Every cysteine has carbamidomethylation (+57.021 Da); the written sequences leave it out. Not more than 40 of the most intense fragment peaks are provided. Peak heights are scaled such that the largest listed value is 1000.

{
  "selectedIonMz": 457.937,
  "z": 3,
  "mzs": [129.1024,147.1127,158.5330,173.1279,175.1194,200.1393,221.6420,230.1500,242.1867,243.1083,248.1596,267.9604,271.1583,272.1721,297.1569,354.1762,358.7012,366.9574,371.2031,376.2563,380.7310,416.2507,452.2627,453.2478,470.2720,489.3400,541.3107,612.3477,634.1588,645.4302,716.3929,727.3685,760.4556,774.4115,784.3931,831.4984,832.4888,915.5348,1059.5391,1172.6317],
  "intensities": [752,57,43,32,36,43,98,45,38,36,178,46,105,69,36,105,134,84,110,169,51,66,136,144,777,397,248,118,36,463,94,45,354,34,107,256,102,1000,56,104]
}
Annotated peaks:
- y1, 147.1127
- y2, 248.1596
- y3, 376.2563
- y4, 489.3400
- y6, 645.4302
- y7, 760.4556
- y7²⁺, 380.7310
- y8, 831.4984
- y8²⁺, 416.2507
- b2, 200.1393
- b4, 371.2031
- b5, 470.2720
- b6, 541.3107
- b6²⁺, 271.1583
- b7, 612.3477
- b8, 727.3685
- b9, 784.3931
- y1-H2O, 129.1024
- y2-H2O, 230.1500
- b4-NH3, 354.1762
- b5-NH3, 453.2478
- precursor-NH3³⁺, 452.2627
- int IK, 242.1867
- int AGN, 243.1083
Plausible peptides:
1. KAGNVAADGVIKTK, 0.99
Modified residues: none | Molecular formula: C59H106N18O19 | Bonds covered: 11 of 13 | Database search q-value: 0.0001 | Protein match: Elongation factor Ts (tsf, P0A6P3) | Residues: 52-65 | Protein's organism: Escherichia coli | Neutral mass: 1370.789 Da | Residues whose order the peaks leave open: K1-A2, G3-N4

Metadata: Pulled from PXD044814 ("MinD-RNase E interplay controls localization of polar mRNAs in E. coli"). The analysed material came from Escherichia coli. Recorded for this sample: strain: chi1488 (minicell-producing); material: minicells (cell poles); extract: anti-GFP pull-down of MS2-GFP-bound RNA, on-bead tryptic digest. Enzyme used for proteolysis: trypsin. The measurements were made on Q Exactive Plus. These are deconvoluted peaks, so an ion of higher charge, the precursor included, can appear at its 1+ m/z.